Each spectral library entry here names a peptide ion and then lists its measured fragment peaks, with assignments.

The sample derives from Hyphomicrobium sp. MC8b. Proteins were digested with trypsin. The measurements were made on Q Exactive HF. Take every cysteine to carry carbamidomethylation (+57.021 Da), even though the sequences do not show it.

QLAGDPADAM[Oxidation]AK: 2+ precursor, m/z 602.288
MZ=655.341|INT=1.00 (y7-64)
MZ=214.155|INT=0.79 (a2)
MZ=196.144|INT=0.77
MZ=719.338|INT=0.75 (y7)
MZ=197.128|INT=0.65
MZ=467.225|INT=0.60 (b5-18)
MZ=129.102|INT=0.41 (y1-18)
MZ=224.139|INT=0.35 (b2-18)
MZ=372.223|INT=0.34 (y4-64)
MZ=244.093|INT=0.32 (internal-AGD)
MZ=129.066|INT=0.31 (internal-AG)
MZ=296.161|INT=0.30 (b3-17)
MZ=284.125|INT=0.28 (internal-DPA)
MZ=898.425|INT=0.28 (y10-64)
MZ=436.222|INT=0.26 (y4)
MZ=360.176|INT=0.24 (y7^2)
MZ=242.149|INT=0.21 (b2)
MZ=438.203|INT=0.20
MZ=355.160|INT=0.18 (internal-PADA)
MZ=365.185|INT=0.18 (y3)
MZ=84.045|INT=0.17 (immonium Q-17)
MZ=622.285|INT=0.17 (y6)
MZ=225.123|INT=0.16 (b2-17)
MZ=551.247|INT=0.16 (y5)
MZ=827.386|INT=0.15 (y9-64)
MZ=218.150|INT=0.15 (y2)
MZ=86.097|INT=0.14 (immonium L/I)
MZ=147.113|INT=0.14 (y1)
MZ=84.081|INT=0.13 (immonium K-17)
MZ=926.453|INT=0.13
MZ=313.187|INT=0.13 (b3)
MZ=295.177|INT=0.13 (b3-18)
MZ=962.422|INT=0.13 (y10)
MZ=101.071|INT=0.13 (a1)
MZ=172.108|INT=0.12
MZ=268.165|INT=0.12
MZ=891.392|INT=0.12 (y9)
MZ=750.339|INT=0.12 (b8-18)
MZ=169.133|INT=0.11
MZ=301.187|INT=0.11 (y3-64)
MZ=487.248|INT=0.11 (y5-64)
MZ=212.714|INT=0.08
MZ=821.379|INT=0.07 (b9-18)
MZ=212.736|INT=0.06
MZ=558.286|INT=0.06 (y6-64)
MZ=141.065|INT=0.06
MZ=598.246|INT=0.06
MZ=127.050|INT=0.06
MZ=175.118|INT=0.05
MZ=328.174|INT=0.05 (y7-64^2)
MZ=352.197|INT=0.05 (b4-18)
MZ=511.293|INT=0.05
MZ=169.097|INT=0.05 (internal-PA)
MZ=141.103|INT=0.05 (internal-PA-28)
MZ=412.180|INT=0.05
MZ=573.233|INT=0.05 (internal-PADAM[Oxidation]A)
MZ=130.086|INT=0.04 (y1-17)
MZ=157.134|INT=0.04
MZ=412.236|INT=0.04
MZ=329.191|INT=0.04
MZ=159.251|INT=0.03
ID confidence: 0.99

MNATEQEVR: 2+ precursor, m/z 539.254
MZ=171.149|INT=1.00
MZ=104.053|INT=0.83 (immonium M)
MZ=175.119|INT=0.33 (y1)
MZ=199.144|INT=0.33
MZ=246.090|INT=0.31 (b2)
MZ=129.102|INT=0.29
MZ=490.271|INT=0.28
MZ=832.412|INT=0.27 (y7)
MZ=761.382|INT=0.26 (y6)
MZ=660.323|INT=0.24 (y5)
MZ=426.270|INT=0.24
MZ=274.188|INT=0.22 (y2)
MZ=229.065|INT=0.20 (b2-17)
MZ=84.081|INT=0.20
MZ=815.419|INT=0.19
MZ=201.069|INT=0.18
MZ=300.063|INT=0.11
MZ=86.097|INT=0.10
MZ=158.093|INT=0.10 (y1-17)
MZ=543.287|INT=0.10
MZ=344.166|INT=0.10
MZ=302.059|INT=0.09
MZ=946.454|INT=0.09 (y8)
MZ=87.056|INT=0.09 (immonium N)
MZ=110.072|INT=0.09
MZ=664.327|INT=0.09
MZ=531.289|INT=0.08 (y4)
MZ=245.095|INT=0.07
MZ=240.098|INT=0.07
MZ=577.308|INT=0.07
MZ=879.413|INT=0.07
MZ=171.076|INT=0.06
MZ=112.087|INT=0.06 (immonium R-17)
MZ=154.050|INT=0.06
MZ=147.114|INT=0.06
ID confidence: 0.99

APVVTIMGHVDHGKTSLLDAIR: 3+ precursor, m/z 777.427
MZ=1210.690|INT=1.00 (y11)
MZ=169.097|INT=0.89 (b2)
MZ=359.239|INT=0.84 (y3)
MZ=1073.634|INT=0.70 (y10)
MZ=268.166|INT=0.63 (b3)
MZ=1325.713|INT=0.62 (y12)
MZ=169.133|INT=0.59 (internal-PV-28)
MZ=1032.556|INT=0.55 (y19^2 iso1)
MZ=197.128|INT=0.51 (internal-PV)
MZ=982.522|INT=0.51 (y18^2)
MZ=875.964|INT=0.51 (y16^2 iso1)
MZ=888.514|INT=0.49 (y8)
MZ=175.119|INT=0.43 (y1)
MZ=296.195|INT=0.38 (internal-PVV)
MZ=932.504|INT=0.37 (y17^2 iso1)
MZ=809.937|INT=0.36 (y15^2)
MZ=1032.056|INT=0.33 (y19^2)
MZ=1053.650|INT=0.32
MZ=938.620|INT=0.32
MZ=919.521|INT=0.30
MZ=350.119|INT=0.29
MZ=1054.638|INT=0.26
MZ=875.454|INT=0.25 (y16^2)
MZ=781.423|INT=0.24 (y14^2)
MZ=1424.780|INT=0.23 (y13)
MZ=974.012|INT=0.23 (y18-17^2)
MZ=787.465|INT=0.22 (y7)
MZ=279.083|INT=0.21
MZ=367.234|INT=0.21 (b4)
MZ=326.128|INT=0.20 (internal-MGH)
MZ=387.188|INT=0.19
MZ=540.231|INT=0.18
MZ=1016.607|INT=0.18 (y9)
MZ=931.995|INT=0.18 (y17^2)
MZ=409.182|INT=0.18 (internal-GHVD)
MZ=339.238|INT=0.17 (a4)
MZ=562.318|INT=0.17
MZ=810.423|INT=0.16
MZ=1081.594|INT=0.16 (y20^2)
MZ=195.088|INT=0.16 (internal-GH)
MZ=315.204|INT=0.16
MZ=201.123|INT=0.15 (internal-VT)
MZ=639.331|INT=0.15
MZ=973.517|INT=0.15 (y18-18^2)
MZ=352.161|INT=0.14 (internal-HVD)
MZ=1618.875|INT=0.14 (y15)
MZ=1023.042|INT=0.10 (y19-18^2)
MZ=379.232|INT=0.10
MZ=605.851|INT=0.09 (y11^2)
MZ=316.149|INT=0.08
MZ=754.352|INT=0.08
MZ=359.192|INT=0.08
MZ=768.506|INT=0.08
MZ=183.113|INT=0.08 (internal-VT-18)
MZ=1166.704|INT=0.08
MZ=185.128|INT=0.08 (internal-AI)
MZ=250.154|INT=0.08 (b3-18)
MZ=587.349|INT=0.08 (y5)
MZ=621.315|INT=0.07
MZ=298.137|INT=0.07
MZ=669.435|INT=0.07
MZ=187.144|INT=0.07
MZ=1308.691|INT=0.07 (y12-17)
MZ=203.085|INT=0.07
ID confidence: 0.99